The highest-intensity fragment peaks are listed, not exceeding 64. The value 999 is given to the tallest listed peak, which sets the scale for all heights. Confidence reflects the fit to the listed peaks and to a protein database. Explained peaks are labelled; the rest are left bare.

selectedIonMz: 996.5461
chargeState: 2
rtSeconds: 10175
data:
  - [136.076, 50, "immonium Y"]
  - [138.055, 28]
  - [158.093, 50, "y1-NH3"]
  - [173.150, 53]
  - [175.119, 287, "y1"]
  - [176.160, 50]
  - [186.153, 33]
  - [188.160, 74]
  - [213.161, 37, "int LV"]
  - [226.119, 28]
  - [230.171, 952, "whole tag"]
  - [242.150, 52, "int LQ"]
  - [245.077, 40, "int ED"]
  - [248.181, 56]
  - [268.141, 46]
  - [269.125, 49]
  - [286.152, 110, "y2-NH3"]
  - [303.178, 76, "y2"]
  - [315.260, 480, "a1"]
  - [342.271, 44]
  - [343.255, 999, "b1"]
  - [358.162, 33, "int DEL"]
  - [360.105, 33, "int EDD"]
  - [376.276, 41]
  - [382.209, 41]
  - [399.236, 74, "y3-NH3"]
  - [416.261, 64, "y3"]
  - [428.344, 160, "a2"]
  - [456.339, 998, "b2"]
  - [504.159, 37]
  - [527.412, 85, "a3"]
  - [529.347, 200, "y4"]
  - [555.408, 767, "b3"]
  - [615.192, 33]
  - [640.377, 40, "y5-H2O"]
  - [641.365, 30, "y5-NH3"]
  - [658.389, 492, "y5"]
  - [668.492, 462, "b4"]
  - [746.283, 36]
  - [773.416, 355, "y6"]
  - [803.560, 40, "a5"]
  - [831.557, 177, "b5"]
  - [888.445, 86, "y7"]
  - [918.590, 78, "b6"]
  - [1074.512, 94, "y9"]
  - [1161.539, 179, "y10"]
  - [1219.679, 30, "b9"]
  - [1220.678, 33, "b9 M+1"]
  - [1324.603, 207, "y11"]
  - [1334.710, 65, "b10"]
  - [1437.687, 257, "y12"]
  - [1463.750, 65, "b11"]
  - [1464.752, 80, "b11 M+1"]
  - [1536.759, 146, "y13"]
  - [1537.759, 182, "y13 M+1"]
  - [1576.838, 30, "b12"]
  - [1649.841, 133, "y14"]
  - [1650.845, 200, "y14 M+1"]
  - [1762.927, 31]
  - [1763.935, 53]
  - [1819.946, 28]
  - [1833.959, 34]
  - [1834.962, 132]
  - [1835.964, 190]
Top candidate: (tmt)-LLVLYSGEDDELLQR
Match confidence: 0.99
Modified residues: a TMT 6/10/11-plex tag on the N-terminus
Elemental formula: C86[13C]4H147N20[15N]O29
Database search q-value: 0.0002
Source protein: Protein unc-45 homolog A (UNC45A, Q9H3U1)
Location: 822-836
Observed mass: 1991.078 Da
Residues the ladder does not order: G7-E8

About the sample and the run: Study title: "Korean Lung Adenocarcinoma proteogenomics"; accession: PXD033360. Source species: Homo sapiens. Experimental condition: material: lung tissue; clinical group: never-smoker lung adenocarcinoma without EGFR or ALK alteration; extract: tryptic peptides, high-pH reversed-phase fraction, global proteome; fraction: 4. Digest: trypsin. Instrument and fragmentation method: Q Exactive, HCD.